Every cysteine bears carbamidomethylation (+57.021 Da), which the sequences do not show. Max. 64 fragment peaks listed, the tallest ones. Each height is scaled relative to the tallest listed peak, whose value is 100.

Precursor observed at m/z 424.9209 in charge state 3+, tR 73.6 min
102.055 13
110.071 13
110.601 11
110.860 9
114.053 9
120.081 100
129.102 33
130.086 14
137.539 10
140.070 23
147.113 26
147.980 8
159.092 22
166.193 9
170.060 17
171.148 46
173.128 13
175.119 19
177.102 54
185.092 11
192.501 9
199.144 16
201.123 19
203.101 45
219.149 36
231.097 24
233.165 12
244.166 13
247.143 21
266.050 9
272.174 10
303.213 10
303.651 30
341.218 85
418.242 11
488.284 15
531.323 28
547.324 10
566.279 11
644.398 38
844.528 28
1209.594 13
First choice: TEVVSLLLDRK
Probability correct: 99%
Formula: C56H101N15O18
Calculated mass: 1271.7449 Da
Error: -3.2 ppm
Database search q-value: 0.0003
Protein's organism: Homo sapiens
Observed mass: 1271.741 Da
Identified fragments:
102.055 13 imm(E)
110.071 13 ?
110.601 11 ?
110.860 9 ?
114.053 9 ?
120.081 100 ?
129.102 33 y1-18
130.086 14 y1-17
137.539 10 ?
140.070 23 ?
147.113 26 y1
147.980 8 ?
159.092 22 ?
166.193 9 ?
170.060 17 ?
171.148 46 ?
173.128 13 ?
175.119 19 ?
177.102 54 ?
185.092 11 ?
192.501 9 ?
199.144 16 ?
201.123 19 ?
203.101 45 a2
219.149 36 ?
231.097 24 b2
233.165 12 ?
244.166 13 ?
247.143 21 ?
266.050 9 ?
272.174 10 ?
303.213 10 y2
303.651 30 ?
341.218 85 ?
418.242 11 y3
488.284 15 ?
531.323 28 y4
547.324 10 ?
566.279 11 ?
644.398 38 y5
844.528 28 y7
1209.594 13 ?

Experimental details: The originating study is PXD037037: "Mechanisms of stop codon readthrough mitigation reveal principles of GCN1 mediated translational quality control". Organisms in this study: Caenorhabditis elegans and Homo sapiens. The sample was digested using trypsin. The fragmentation method was HCD, and the measurements were made on Q Exactive HF.